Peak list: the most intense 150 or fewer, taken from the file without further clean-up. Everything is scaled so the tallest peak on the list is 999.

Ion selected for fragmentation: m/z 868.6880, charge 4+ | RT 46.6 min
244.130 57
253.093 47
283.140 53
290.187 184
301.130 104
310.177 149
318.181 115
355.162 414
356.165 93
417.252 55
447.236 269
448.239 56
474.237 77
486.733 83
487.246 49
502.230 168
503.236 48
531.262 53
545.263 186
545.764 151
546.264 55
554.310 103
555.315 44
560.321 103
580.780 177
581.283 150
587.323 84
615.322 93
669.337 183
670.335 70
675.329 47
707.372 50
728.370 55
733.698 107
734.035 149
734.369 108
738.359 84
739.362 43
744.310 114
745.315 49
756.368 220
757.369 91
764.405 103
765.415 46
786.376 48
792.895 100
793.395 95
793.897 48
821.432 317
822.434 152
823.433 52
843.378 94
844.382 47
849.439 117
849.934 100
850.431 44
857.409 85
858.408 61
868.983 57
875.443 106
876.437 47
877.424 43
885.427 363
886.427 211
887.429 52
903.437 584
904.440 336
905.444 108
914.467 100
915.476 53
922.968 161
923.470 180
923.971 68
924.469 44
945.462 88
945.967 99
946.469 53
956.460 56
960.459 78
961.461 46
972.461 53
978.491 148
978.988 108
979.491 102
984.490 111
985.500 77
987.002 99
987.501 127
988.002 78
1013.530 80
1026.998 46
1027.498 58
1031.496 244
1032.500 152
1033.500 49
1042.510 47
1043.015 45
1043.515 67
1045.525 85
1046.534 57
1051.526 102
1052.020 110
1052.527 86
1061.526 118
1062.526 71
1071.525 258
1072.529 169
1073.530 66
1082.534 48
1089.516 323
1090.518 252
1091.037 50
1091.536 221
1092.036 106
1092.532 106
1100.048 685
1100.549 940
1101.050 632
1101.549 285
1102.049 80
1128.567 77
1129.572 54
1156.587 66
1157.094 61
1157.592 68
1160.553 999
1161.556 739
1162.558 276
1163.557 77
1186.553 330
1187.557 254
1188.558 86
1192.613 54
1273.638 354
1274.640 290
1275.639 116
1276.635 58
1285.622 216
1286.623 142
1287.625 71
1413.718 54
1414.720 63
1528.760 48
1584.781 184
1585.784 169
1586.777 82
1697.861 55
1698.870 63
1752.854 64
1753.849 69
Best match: (cam)-FLVHDSFWALPEQFLGNKVDSYGGFLHYK 0.70
Peak labels: 253.093 = int(HD) | 290.187 = a2 | 301.130 = int(HY) | 310.177 = y2 | 318.181 = b2 | 355.162 = int(PEQ) | 356.165 = int(PEQ) isotope | 417.252 = b3 | 447.236 = y3 | 448.239 = y3 isotope | 502.230 = int(PEQF) | 503.236 = int(PEQF) isotope | 545.263 = b8++ | 545.764 = b8++ isotope | 546.264 = b8++ 2nd isotope | 554.310 = b4 | 555.315 = b4 isotope | 560.321 = y4 | 580.780 = b9++ | 581.283 = b9++ isotope | 669.337 = b5 | 670.335 = b5 isotope | 728.370 = a6 | 733.698 = y19+++ | 734.035 = y19+++ isotope | 734.369 = y19+++ 2nd isotope | 738.359 = b6-H2O | 739.362 = b6-H2O isotope | 756.368 = b6 | 757.369 = b6 isotope | 764.405 = y6 | 765.415 = y6 isotope | 792.895 = y14++ | 793.395 = y14++ isotope | 793.897 = y14++ 2nd isotope | 821.432 = y7 | 822.434 = y7 isotope | 823.433 = y7 2nd isotope | 849.439 = y15++ | 849.934 = y15++ isotope | 850.431 = y15++ 2nd isotope | 875.443 = a7 | 885.427 = b7-H2O | 886.427 = b7-H2O isotope | 887.429 = b7-H2O 2nd isotope | 903.437 = b7 | 904.440 = b7 isotope | 905.444 = b7 2nd isotope | 922.968 = y16++ | 923.470 = y16++ isotope | 923.971 = y16++ 2nd isotope | 924.469 = y16++ 3rd isotope | 978.491 = y17-NH3++ | 978.988 = y17-NH3++ isotope | 979.491 = y17-NH3++ 2nd isotope | 984.490 = y8 | 985.500 = y8 isotope | 987.002 = y17++ | 987.501 = y17++ isotope | 988.002 = y17++ 2nd isotope | 1042.510 = y18-H2O++ | 1043.015 = y18-H2O++ isotope | 1043.515 = y18-H2O++ 2nd isotope | 1051.526 = y18++ | 1052.020 = y18++ isotope | 1052.527 = y18++ 2nd isotope | 1061.526 = a8 | 1062.526 = a8 isotope | 1071.525 = y9 | 1072.529 = y9 isotope | 1073.530 = y9 2nd isotope | 1089.516 = b8 | 1090.518 = b8 isotope | 1091.037 = y19-H2O++ | 1091.536 = y19-NH3++ | 1092.036 = y19-NH3++ isotope | 1092.532 = y19-NH3++ 2nd isotope | 1100.048 = y19++ | 1100.549 = y19++ isotope | 1101.050 = y19++ 2nd isotope | 1101.549 = y19++ 3rd isotope | 1156.587 = y20++ | 1157.094 = y20++ isotope | 1157.592 = y20++ 2nd isotope | 1160.553 = b9 | 1161.556 = b9 isotope | 1162.558 = b9 2nd isotope | 1163.557 = b9 3rd isotope | 1186.553 = y10 | 1187.557 = y10 isotope | 1188.558 = y10 2nd isotope | 1273.638 = b10 | 1274.640 = b10 isotope | 1275.639 = b10 2nd isotope | 1276.635 = b10 3rd isotope | 1285.622 = y11 | 1286.623 = y11 isotope | 1287.625 = y11 2nd isotope | 1413.718 = y12 | 1414.720 = y12 isotope | 1584.781 = y14 | 1585.784 = y14 isotope | 1586.777 = y14 2nd isotope | 1697.861 = y15 | 1698.870 = y15 isotope

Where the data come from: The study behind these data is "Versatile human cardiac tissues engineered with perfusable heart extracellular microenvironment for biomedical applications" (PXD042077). Taxon: Sus scrofa domesticus. Decellularized porcine heart extracellular matrix (HEM) hydrogel, used as a scaffold for engineered human cardiac tissues, was profiled by bottom-up proteomics. The design tests reproducibility across production batches from one donor (A#1–A#3) and across different donor hearts (A, B, C). Recorded for this sample: material: decellularized heart extracellular matrix hydrogel. Proteolytic enzyme: trypsin. The instrument was Q Exactive HF, and the fragmentation method was HCD.